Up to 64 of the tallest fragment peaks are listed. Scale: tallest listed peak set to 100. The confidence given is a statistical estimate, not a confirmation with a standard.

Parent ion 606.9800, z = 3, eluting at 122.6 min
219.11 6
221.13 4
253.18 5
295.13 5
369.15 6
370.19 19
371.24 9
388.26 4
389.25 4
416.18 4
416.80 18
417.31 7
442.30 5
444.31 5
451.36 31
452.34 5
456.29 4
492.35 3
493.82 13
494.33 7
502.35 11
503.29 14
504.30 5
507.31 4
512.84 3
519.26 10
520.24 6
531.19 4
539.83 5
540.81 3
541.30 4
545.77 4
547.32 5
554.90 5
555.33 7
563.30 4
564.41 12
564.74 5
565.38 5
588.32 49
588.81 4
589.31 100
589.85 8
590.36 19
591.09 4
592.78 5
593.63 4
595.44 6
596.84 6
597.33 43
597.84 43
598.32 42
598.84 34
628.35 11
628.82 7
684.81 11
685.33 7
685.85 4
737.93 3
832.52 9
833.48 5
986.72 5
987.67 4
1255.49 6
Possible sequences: unknown

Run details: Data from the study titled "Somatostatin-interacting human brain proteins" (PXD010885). Sample source (organism): Homo sapiens. Conditions of this sample: material: brain frontal lobe extract; clinical group: non-dementia postmortem; extract: streptavidin affinity capture eluate with biotinylated somatostatin peptide baits; mixed baits: SST28, SST14, SST14Δ7–10 control. The peptides come from proteins digested with trypsin. Acquisition: CID on Orbitrap Fusion ETD. MS2 resolution: low (0.5 m/z tolerance).